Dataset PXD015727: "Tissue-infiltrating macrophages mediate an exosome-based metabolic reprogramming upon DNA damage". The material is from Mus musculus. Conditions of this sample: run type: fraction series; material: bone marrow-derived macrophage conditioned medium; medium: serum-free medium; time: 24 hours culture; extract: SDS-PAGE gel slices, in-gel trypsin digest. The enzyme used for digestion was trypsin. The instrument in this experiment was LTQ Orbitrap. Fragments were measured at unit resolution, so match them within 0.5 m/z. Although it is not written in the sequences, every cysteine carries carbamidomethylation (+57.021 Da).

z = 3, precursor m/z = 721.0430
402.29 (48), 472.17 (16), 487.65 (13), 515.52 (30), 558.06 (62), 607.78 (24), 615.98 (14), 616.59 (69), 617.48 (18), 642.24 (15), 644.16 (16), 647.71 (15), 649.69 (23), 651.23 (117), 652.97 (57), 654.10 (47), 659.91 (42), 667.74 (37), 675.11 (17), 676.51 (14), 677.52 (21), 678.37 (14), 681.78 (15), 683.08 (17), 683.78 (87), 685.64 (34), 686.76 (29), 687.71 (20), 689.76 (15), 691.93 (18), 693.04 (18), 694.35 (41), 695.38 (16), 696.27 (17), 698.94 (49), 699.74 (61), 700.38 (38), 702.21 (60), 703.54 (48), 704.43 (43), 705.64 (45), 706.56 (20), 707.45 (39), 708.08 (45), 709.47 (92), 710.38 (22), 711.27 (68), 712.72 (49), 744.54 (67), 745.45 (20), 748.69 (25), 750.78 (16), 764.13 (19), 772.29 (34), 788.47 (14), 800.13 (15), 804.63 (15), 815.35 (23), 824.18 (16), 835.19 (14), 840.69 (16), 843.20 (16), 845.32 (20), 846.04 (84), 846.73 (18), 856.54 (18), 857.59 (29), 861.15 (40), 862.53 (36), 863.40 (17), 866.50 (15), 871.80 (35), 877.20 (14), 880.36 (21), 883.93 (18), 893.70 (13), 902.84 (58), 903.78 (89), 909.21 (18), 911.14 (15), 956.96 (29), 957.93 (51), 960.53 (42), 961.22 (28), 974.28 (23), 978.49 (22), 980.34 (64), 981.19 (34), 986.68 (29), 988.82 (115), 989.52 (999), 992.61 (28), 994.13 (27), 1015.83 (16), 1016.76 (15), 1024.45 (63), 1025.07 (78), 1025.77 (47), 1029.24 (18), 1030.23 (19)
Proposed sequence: LAGDDM[Oxidation]EISVKELQTILNR
Estimated probability: 0.99
Modifications: oxidation on M6
Monoisotopic mass: 2160.1096 Da
Mass error: -1.1 ppm
Share of listed intensity explained: 16%
From protein: Calpain-1 catalytic subunit (Capn1, O35350)
Position in protein: 553-571
Protein's organism: Mus musculus
Annotated peaks: 402.29 is y3, 616.59 is y5, 744.54 is y6, 857.59 is y7, 986.68 is y8, 651.23 is y11 2+, 988.82 is y17 2+, 683.78 is y18 3+, 709.47 is b13 2+, 617.48 is y5 M+1, 745.45 is y6 M+1